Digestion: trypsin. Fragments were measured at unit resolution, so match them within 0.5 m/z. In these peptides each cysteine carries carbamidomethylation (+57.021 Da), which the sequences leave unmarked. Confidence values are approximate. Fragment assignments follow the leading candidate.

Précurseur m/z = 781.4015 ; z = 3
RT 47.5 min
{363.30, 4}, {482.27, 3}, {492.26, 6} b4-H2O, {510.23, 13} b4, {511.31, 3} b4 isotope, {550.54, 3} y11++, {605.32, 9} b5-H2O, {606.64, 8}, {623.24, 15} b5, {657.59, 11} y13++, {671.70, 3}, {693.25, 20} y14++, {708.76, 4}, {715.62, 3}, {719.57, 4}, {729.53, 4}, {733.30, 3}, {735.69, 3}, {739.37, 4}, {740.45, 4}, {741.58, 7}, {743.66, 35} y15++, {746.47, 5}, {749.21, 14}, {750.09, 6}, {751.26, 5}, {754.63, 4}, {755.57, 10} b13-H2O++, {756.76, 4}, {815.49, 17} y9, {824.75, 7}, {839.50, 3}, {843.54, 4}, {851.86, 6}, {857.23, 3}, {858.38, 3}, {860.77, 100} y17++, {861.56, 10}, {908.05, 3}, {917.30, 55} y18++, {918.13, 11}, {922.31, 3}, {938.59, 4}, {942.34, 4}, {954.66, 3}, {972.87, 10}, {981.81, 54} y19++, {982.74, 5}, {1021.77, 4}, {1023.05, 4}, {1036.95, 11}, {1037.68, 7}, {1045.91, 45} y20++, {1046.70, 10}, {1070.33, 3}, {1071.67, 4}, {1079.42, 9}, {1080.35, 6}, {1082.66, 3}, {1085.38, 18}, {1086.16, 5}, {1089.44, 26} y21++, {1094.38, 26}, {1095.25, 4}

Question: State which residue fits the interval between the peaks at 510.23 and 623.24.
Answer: Subtraction gives 113.01, which matches the residue mass of leucine or isoleucine (L/I) (113.08).

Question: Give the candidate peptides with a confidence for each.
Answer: [Formyl]-HSQELYATATLQRPGSLAAGSR, probability 90%

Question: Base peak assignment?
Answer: The signal at m/z 860.77 corresponds to y17++, namely the last 17 residues (YATATLQRPGSLAAGSR), charge 2+.

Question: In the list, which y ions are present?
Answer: y9, y11, y13, y14, y15, y17, y18, y19, y20 and y21.